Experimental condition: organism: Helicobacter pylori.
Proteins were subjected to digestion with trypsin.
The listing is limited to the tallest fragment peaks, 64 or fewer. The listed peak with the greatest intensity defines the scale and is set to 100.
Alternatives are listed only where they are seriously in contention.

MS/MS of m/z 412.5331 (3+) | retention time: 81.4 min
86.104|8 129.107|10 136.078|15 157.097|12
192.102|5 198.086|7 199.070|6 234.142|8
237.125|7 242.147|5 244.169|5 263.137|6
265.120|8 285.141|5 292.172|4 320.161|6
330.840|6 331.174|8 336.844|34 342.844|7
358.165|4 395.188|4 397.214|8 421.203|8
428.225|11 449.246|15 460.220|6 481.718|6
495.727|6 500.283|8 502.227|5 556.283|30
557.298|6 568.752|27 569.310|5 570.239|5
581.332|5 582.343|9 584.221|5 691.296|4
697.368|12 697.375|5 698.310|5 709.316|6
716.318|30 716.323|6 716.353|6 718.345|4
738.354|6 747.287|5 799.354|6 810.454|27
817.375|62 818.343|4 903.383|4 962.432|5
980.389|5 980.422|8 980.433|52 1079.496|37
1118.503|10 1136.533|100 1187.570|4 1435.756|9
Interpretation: VGVYTC(cam)GAH(cam)SK
Confidence: 90%
Chemical formula: C52H82N16O17S; Calculated mass: 1234.5765 Da; Mass error: +0.8 ppm; Bond coverage: 8 of 10; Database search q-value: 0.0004; Species: Helicobacter pylori; Residues the ladder does not order: G7-A8, S10-K11
Labelled peaks:
| m/z | ion |
|---|---|
| 234.142 | y2 |
| 428.225 | y3 |
| 556.283 | y5 |
| 716.318 | y6 |
| 817.375 | y7 |
| 980.422 | y8 |
| 1079.496 | y9 |
| 1136.533 | y10 |
| 568.752 | y10^2 |
| 157.097 | b2 |
| 698.310 | y6-H2O |
| 799.354 | y7-H2O |
| 962.432 | y8-H2O |
| 481.718 | y8-H2O^2 |
| 1118.503 | y10-H2O |
| 237.125 | int. YT-CO |
| 263.137 | int. VY |
| 265.120 | int. YT |
| 320.161 | int. GVY |
| 136.078 | Imm-Y |